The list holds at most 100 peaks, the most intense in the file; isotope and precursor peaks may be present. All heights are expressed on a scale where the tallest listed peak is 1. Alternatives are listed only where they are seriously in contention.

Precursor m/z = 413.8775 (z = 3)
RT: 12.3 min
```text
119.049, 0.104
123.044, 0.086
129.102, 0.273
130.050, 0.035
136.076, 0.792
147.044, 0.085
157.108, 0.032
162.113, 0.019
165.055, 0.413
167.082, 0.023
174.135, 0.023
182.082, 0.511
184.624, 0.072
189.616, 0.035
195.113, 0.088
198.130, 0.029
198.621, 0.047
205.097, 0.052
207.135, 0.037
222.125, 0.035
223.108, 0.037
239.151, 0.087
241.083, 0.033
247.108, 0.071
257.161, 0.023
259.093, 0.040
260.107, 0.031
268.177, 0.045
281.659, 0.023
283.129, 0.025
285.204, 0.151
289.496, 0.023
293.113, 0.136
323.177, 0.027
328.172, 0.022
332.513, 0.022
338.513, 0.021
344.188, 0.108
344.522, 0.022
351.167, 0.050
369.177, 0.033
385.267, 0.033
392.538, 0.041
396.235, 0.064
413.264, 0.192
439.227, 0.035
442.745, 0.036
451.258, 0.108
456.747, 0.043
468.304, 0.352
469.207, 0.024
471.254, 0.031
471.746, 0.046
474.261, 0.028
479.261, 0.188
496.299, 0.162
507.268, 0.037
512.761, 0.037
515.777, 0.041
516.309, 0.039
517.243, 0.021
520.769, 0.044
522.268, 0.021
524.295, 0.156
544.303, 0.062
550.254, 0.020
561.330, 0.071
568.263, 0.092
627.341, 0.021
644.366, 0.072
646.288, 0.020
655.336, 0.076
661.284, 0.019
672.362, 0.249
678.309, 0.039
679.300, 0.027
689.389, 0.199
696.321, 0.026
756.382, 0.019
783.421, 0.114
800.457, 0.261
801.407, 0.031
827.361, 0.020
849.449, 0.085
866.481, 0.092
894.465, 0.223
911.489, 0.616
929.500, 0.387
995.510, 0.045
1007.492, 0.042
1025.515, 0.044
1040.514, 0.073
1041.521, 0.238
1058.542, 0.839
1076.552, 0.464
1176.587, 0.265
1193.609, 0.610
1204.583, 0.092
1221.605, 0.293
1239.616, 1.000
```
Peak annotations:
136.076	immonium Y
182.082	y1
198.130	b3-H2O²⁺
198.621	b3-NH3²⁺
207.135	b3²⁺
241.083	internal-EE-H2O
257.161	internal-KQ
259.093	internal-EE
260.107	internal-QM
268.177	b2-NH3
285.204	b2
293.113	y2-H2O
328.172	b5-NH3²⁺
385.267	a3
396.235	b3-NH3
469.207	y7-H2O²⁺
516.309	a4
517.243	internal-MQKE
520.769	b8-H2O²⁺
544.303	b4
550.254	y4-H2O
568.263	y4
644.366	a5
655.336	b5-NH3
672.362	b5
678.309	y5-H2O
679.300	y5-NH3
696.321	y5
800.457	b6
827.361	y6
911.489	b7-H2O
929.500	b7
1041.521	b8-NH3
1058.542	b8
1239.616	precursor
Sequence: RKQMQKEEY
How sure: firm
Calculated mass: 1238.6078 Da
Mass error: +2.3 ppm
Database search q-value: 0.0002
Source protein: Zinc finger RNA-binding protein (ZFR, Q96KR1)
Neutral mass: 1238.611 Da
Order not fixed by the main ion series: R1-K2

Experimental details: Origin (species): Homo sapiens. Sample conditions: material: primary tumor tissue (colon); clinical group: colorectal adenocarcinoma; extract: HLA class I peptides (W6/32 immunoprecipitation). Note that the peptides were measured with no protease digestion. Instrument used: Orbitrap Ascend.